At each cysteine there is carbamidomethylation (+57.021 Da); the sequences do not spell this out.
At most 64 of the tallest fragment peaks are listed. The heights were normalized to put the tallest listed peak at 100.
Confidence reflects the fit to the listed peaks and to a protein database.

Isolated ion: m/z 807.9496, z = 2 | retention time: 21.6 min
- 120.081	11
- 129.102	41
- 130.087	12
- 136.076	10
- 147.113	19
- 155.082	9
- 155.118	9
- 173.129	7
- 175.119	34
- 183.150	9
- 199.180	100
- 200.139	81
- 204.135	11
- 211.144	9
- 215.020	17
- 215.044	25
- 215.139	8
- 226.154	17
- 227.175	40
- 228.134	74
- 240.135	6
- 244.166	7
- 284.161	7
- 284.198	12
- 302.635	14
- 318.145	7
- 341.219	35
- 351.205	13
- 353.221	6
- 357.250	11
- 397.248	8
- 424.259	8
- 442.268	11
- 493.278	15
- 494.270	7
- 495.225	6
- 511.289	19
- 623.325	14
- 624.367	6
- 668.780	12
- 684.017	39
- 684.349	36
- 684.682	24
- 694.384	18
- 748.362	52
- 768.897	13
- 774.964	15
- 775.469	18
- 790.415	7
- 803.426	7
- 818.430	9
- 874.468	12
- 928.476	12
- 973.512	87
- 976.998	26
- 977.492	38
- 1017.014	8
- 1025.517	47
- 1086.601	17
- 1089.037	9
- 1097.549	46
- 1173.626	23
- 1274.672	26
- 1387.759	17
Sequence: NILTSLPKPGGGEFGK
Assignment confidence: almost certain, 99%
Not ruled out: none found
Calculated mass: 1613.8777 Da
Mass error: +4.3 ppm
Explained intensity: 43%
Bond coverage: 9 of 15
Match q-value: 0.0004
Protein match: Aconitate hydratase (LOC100838918, A0A0Q3F6L1)
Residues: 96-111
Taxon: Brachypodium distachyon
Order not shown by the fragments: N1-I2, P7-K8, P9-E13
Ion assignments:
147.11: y1
204.14: y2
351.21: y3
748.36: y8
973.51: y10
1086.60: y11
1173.63: y12
1274.67: y13
1387.76: y14
694.38: y14(2+)
228.13: b2
341.22: b3
442.27: b4
129.10: y1-H2O
130.09: y1-NH3
424.26: b4-H2O
511.29: b5-H2O
624.37: b6-H2O
200.14: a2
494.27: internal-PKPGGG
120.08: F immonium

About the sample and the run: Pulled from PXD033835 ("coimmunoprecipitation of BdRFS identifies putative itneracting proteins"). The sample was sourced from Brachypodium distachyon. Sample conditions: material: leaf; health: healthy; extract: co-immunoprecipitation eluate, in-gel trypsin digest. The peptides come from proteins digested with trypsin. Instrument and fragmentation method: Q Exactive HF, HCD.